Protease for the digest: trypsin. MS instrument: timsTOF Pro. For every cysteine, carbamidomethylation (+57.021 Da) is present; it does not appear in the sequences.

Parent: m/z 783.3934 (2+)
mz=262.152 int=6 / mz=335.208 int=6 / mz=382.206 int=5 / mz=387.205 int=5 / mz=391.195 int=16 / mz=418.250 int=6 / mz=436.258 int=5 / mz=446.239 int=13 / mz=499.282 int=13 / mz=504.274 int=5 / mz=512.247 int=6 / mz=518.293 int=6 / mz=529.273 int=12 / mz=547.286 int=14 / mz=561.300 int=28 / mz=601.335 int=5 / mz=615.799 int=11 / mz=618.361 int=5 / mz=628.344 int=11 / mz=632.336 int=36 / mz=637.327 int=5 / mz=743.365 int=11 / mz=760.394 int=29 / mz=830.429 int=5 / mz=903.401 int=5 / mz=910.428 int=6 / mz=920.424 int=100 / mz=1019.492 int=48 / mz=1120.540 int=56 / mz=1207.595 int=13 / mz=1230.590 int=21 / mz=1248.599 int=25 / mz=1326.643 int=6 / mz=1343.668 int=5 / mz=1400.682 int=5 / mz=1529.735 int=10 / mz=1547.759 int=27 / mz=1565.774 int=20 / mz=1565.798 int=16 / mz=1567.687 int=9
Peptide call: FGLQTVCQAGIESR
Probability: 0.99
Lower-ranked matches: none found
Elemental formula: C66H108N20O22S | Calculated mass: 1564.7668 Da | Precursor error: +3.5 ppm | Share of listed intensity explained: 75% | Bond coverage: 10 of 13 | Stretches of unproven order: F1-L3, S13-R14
Matched peaks:
y2	262.152
y3	391.195
b4	446.239
y4	504.274
b5-H2O	529.273
b5	547.286
y5	561.300
y11-H2O²⁺	615.799
b6-H2O	628.344
y6	632.336
y7-NH3	743.365
y7	760.394
y8-NH3	903.401
y8	920.424
y9	1019.492
y10	1120.540
y11-H2O	1230.590
y11	1248.599
y12-H2O	1343.668
y13-H2O	1400.682
precursor	1565.774